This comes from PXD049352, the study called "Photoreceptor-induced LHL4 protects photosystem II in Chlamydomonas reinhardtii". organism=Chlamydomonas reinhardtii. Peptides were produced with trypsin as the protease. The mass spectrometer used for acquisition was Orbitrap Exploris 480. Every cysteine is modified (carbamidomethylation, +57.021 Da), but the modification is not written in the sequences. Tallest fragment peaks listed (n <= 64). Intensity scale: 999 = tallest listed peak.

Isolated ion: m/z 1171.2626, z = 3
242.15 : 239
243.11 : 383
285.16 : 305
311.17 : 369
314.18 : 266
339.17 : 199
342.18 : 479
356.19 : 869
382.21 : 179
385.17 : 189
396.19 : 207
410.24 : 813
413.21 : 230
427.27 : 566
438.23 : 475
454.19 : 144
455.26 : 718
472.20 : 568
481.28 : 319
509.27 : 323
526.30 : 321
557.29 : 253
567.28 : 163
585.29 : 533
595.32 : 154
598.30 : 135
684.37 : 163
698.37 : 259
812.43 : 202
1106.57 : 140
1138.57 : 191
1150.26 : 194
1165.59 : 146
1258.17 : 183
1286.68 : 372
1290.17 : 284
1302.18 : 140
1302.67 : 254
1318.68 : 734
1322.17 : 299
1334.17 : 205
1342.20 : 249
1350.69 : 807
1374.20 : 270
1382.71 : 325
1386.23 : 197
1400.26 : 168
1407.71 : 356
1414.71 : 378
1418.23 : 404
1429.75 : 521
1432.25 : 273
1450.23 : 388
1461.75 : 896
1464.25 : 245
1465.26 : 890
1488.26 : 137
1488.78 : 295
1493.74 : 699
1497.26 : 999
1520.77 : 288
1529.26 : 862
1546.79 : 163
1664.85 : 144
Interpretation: LGANVASAQGPTGLGKYLM[Oxidation]RSPTGEIIFGGETM[Oxidation]R (60%)
What each peak is:
1322.17: y24++
1350.69: y25++
1414.71: y26++
1450.23: y27++
1493.74: y28++
1529.26: y29++
242.15: b3
356.19: b4
455.26: b5
526.30: b6
684.37: b8
812.43: b9
1290.17: y24-CH4SO++
1318.68: y25-CH4SO++
1382.71: y26-CH4SO++
1418.23: y27-CH4SO++
1461.75: y28-CH4SO++
1497.26: y29-CH4SO++
339.17: b4-NH3
438.23: b5-NH3
509.27: b6-NH3
595.32: b7-H2O
427.27: a5
1165.59: prec-NH3+++
243.11: internal-GAN
285.16: internal-ANV
342.18: internal-GANV
385.17: internal-PTGE